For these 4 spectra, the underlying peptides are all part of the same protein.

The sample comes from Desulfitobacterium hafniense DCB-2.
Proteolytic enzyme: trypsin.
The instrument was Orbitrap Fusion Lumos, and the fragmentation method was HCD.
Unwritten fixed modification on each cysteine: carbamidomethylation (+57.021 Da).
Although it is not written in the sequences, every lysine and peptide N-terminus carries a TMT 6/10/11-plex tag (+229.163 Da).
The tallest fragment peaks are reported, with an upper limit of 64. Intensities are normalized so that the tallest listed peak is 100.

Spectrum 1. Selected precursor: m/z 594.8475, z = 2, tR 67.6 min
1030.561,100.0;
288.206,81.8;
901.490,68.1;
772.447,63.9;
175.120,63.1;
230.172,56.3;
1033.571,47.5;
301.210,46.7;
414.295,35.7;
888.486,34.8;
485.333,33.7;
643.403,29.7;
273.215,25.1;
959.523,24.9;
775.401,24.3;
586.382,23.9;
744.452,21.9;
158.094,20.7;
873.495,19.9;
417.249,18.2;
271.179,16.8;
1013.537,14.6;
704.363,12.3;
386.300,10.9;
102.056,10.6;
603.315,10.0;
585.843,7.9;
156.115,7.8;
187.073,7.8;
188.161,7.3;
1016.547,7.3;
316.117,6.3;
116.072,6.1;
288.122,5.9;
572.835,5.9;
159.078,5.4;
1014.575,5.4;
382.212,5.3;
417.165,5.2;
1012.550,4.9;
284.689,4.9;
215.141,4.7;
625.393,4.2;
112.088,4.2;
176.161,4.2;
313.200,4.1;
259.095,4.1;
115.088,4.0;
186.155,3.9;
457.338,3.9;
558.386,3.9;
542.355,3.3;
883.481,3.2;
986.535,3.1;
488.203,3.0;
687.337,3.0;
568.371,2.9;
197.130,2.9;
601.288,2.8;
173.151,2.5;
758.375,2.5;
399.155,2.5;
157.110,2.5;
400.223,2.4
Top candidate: ALATGEELR
Conf.: almost certain
Runners-up: none
Marked peaks:
ion	m/z
y2	288.206
b7	901.490
b6	772.447
y1	175.120
tag ion	230.172
b1	301.210
b2	414.295
y8	888.486
b3	485.333
b5	643.403
a1	273.215
y7	775.401
b4	586.382
a6	744.452
y1-NH3	158.094
a7	873.495
y3	417.249
y2-NH3	271.179
y6	704.363
a2	386.300
imm E	102.056
y5	603.315
precursor-H2O²⁺	585.843
int GE	187.073
int GEE	316.117
int TGE	288.122
int TG	159.078
b8	1014.575
int TGEE	417.165
b5-H2O	625.393
imm R-NH3	112.088
int EE	259.095
a3	457.338
a4	558.386
b7-H2O	883.481
y6-NH3	687.337
b4-H2O	568.371
y7-NH3	758.375
y1-H2O	157.110
y3-NH3	400.223

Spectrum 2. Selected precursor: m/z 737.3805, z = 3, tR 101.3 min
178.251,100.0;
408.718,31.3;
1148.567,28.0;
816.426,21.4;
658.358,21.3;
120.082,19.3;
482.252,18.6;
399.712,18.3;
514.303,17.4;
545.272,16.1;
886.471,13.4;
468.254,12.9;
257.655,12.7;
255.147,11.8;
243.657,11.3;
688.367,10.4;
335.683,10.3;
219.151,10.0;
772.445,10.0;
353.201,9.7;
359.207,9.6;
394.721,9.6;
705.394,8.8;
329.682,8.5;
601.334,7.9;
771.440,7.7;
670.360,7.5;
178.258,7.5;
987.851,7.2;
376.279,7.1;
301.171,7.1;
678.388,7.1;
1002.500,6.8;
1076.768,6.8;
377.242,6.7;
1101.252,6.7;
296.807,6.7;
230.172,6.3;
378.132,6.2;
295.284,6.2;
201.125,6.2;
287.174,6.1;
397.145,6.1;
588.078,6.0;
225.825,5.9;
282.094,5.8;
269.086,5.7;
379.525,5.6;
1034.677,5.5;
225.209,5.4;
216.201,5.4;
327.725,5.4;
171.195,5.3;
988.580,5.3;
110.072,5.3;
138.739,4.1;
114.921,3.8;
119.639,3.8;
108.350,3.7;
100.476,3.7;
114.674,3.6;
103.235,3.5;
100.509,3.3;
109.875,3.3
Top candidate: FHSSQFVFDDIIGESPR
Conf.: almost certain
Runners-up: none
Marked peaks:
ion	m/z
b5²⁺	408.718
y10	1148.567
b5	816.426
y6	658.358
imm F	120.082
b6²⁺	482.252
b5-H2O²⁺	399.712
b2	514.303
y5	545.272
y8	886.471
b2²⁺	257.655
y2-NH3	255.147
b4	688.367
b4-H2O²⁺	335.683
y3	359.207
y6²⁺	329.682
b3	601.334
y7	771.440
b4-H2O	670.360
b3²⁺	301.171
b1	377.242
tag ion	230.172
int FDD	378.132
imm H	110.072

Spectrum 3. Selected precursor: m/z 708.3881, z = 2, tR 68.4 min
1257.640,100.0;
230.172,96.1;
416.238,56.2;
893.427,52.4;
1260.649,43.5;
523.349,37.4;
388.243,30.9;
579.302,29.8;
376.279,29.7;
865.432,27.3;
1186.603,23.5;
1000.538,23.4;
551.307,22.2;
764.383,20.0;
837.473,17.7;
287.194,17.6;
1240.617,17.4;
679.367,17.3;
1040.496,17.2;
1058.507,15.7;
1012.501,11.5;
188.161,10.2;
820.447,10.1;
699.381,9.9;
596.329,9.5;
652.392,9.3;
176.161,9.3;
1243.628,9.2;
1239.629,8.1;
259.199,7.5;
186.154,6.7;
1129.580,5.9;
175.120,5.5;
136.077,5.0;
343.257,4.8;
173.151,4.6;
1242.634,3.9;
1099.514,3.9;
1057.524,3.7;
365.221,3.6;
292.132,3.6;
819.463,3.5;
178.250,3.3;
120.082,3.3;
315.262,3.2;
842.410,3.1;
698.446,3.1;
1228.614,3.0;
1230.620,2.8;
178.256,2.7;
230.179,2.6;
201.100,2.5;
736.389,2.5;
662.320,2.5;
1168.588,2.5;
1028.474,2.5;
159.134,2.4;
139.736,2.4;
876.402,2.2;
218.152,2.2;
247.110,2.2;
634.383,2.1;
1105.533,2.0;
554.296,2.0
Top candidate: GEYQGEFK
Conf.: almost certain
Runners-up: none
Marked peaks:
ion	m/z
tag ion	230.172
b2	416.238
b6	893.427
y2	523.349
a2	388.243
b3	579.302
y1	376.279
a6	865.432
y6	1000.538
a3	551.307
b5	764.383
y5	837.473
b1	287.194
b7	1040.496
a7	1012.501
y5-NH3	820.447
precursor-H2O²⁺	699.381
y3	652.392
a1	259.199
y7	1129.580
imm Y	136.077
int YQ	292.132
y5-H2O	819.463
imm F	120.082
a5	736.389
b6-NH3	876.402
y3-H2O	634.383

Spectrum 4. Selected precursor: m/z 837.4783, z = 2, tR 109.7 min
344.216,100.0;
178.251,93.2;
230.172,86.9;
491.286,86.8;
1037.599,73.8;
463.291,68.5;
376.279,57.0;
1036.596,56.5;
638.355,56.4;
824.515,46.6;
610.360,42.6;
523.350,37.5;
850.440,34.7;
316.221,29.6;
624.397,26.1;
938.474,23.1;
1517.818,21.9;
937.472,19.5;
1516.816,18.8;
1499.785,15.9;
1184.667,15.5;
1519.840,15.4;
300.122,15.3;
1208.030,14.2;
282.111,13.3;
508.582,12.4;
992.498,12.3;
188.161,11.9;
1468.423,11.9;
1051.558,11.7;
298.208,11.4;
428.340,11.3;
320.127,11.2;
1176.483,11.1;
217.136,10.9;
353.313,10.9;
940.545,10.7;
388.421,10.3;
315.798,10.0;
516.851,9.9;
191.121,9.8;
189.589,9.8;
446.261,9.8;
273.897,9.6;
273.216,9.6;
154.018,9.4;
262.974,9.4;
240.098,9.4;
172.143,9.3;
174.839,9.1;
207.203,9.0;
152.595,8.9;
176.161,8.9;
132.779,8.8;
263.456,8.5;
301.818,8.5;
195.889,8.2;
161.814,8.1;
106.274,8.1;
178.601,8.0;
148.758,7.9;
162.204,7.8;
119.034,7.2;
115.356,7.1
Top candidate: NFFPDSLTFK
Conf.: almost certain
Runners-up: none
Marked peaks:
ion	m/z
b1	344.216
tag ion	230.172
b2	491.286
a2	463.291
y1	376.279
y7	1036.596
b3	638.355
y5	824.515
a3	610.360
y2	523.350
b5	850.440
a1	316.221
y3	624.397
b6+i	938.474
b6	937.472
int PDS	300.122
int PDS-H2O	282.111

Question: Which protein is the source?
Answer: PAS modulated sigma54 specific transcriptional regulator, Fis family (Dhaf_2866, B8FXH0).

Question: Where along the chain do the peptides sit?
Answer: GEYQGEFK (117-124), NFFPDSLTFK (188-197), ALATGEELR (198-206), FHSSQFVFDDIIGESPR (386-402).

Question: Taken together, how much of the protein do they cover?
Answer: 44 out of 703 residues (6%).